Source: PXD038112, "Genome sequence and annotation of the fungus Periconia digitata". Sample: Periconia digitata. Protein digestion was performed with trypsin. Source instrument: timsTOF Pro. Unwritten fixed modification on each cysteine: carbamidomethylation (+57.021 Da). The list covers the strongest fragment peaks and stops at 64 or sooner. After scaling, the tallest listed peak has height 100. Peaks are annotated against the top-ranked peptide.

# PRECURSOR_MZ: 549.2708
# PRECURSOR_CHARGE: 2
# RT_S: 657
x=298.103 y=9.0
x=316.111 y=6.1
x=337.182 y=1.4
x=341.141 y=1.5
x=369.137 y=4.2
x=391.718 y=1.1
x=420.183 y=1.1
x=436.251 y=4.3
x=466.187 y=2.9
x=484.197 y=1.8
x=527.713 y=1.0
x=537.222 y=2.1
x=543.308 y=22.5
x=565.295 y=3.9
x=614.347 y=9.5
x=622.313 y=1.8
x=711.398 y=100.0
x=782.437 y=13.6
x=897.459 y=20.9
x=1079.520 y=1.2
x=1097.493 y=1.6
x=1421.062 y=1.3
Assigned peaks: 298.103 -> b3-H2O, 316.111 -> b3, 337.182 -> APAP internal, 369.137 -> b4-H2O, 391.718 -> y8++, 436.251 -> PAPAV internal, 466.187 -> b5-H2O, 484.197 -> b5, 537.222 -> b6-H2O, 543.308 -> y5, 565.295 -> PAPAVE internal, 614.347 -> y6, 711.398 -> y7, 782.437 -> y8, 897.459 -> y9
Proposed peptide: EADAPAPAVEK
Posterior probability: 0.99
Mods: none
Chemical formula: C47H76N12O18
Monoisotopic mass: 1096.5401 Da
Bonds covered: 5 of 10
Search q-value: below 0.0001
Neutral mass: 1096.527 Da